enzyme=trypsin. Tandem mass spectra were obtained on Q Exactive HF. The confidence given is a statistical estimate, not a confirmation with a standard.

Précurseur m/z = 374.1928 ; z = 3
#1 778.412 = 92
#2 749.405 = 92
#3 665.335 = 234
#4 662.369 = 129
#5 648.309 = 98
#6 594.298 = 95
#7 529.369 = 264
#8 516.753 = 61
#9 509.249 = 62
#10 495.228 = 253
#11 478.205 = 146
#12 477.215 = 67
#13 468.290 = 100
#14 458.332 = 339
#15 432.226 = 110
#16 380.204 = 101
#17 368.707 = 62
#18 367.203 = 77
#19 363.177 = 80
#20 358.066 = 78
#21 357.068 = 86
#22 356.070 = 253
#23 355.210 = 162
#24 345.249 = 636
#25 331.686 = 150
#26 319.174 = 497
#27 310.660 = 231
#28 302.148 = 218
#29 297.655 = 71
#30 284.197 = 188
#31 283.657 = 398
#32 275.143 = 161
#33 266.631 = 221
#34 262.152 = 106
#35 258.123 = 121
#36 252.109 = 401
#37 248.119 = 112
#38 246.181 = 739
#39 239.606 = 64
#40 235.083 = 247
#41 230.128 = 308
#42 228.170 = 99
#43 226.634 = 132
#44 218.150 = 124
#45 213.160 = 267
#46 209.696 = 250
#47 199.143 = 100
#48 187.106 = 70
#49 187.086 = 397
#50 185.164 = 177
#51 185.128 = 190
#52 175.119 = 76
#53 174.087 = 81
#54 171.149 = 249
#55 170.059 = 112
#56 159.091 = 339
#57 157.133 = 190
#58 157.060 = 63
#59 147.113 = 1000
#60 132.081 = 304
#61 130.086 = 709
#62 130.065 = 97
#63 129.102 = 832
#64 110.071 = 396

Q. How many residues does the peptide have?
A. The peptide is 10 residues long.

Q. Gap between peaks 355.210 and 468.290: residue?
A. Observed difference: 113.080. Matching residue: leucine or isoleucine (L/I). Residue mass: 113.084.

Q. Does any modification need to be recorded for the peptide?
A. No.

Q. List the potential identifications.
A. AWNSGHLHAK
Estimated confidence: 99%

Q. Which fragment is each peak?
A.
147.11 → y_1
129.10 → y_1-H2O
130.09 → y_1-NH3
110.07 → imm H
159.09 → imm W
230.13 → a_2
355.21 → y_3
331.69 → y_6 2+
662.37 → y_6
218.15 → y_2
258.12 → b_2
432.23 → y_8 2+
468.29 → y_4
749.41 → y_7
516.75 → y_9-NH3 2+